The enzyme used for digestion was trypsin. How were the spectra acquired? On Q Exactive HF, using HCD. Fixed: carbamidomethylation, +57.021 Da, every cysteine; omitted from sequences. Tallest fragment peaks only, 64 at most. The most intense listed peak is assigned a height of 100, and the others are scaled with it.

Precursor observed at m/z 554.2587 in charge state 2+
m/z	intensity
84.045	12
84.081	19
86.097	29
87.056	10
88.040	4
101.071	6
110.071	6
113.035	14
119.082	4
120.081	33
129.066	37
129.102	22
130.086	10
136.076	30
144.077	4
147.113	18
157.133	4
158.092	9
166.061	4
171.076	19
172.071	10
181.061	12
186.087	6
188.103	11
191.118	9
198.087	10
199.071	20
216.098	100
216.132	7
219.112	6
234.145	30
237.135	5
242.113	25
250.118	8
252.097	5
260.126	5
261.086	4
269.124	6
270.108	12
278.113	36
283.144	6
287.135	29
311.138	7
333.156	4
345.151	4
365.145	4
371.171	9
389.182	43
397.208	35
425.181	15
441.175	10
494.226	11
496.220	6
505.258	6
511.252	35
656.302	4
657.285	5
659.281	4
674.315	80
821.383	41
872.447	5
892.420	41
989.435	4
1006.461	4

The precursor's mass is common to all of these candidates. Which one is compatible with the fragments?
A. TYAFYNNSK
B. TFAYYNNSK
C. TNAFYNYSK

Best fit: C

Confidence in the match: secure, 99%
Explained peaks:
147.113	y1
234.145	y2
397.208	y3
511.252	y4
674.315	y5
821.383	y6
892.420	y7
1006.461	y8
216.098	b2
287.135	b3
129.102	y1-H2O
130.086	y1-NH3
216.132	y2-H2O
494.226	y4-NH3
656.302	y5-H2O
657.285	y5-NH3
989.435	y8-NH3
198.087	b2-H2O
199.071	b2-NH3
269.124	b3-H2O
270.108	b3-NH3
188.103	a2
158.092	internal NA-CO
186.087	internal NA
191.118	internal AF-CO
219.112	internal AF
250.118	internal YN-CO
278.113	internal YN
283.144	internal FY-CO
311.138	internal FY
333.156	internal NAF
365.145	internal NYS
425.181	internal FYN
441.175	internal YNY
496.220	internal NAFY
84.081	imm. K-NH3
87.056	imm. N
120.081	imm. F
136.076	imm. Y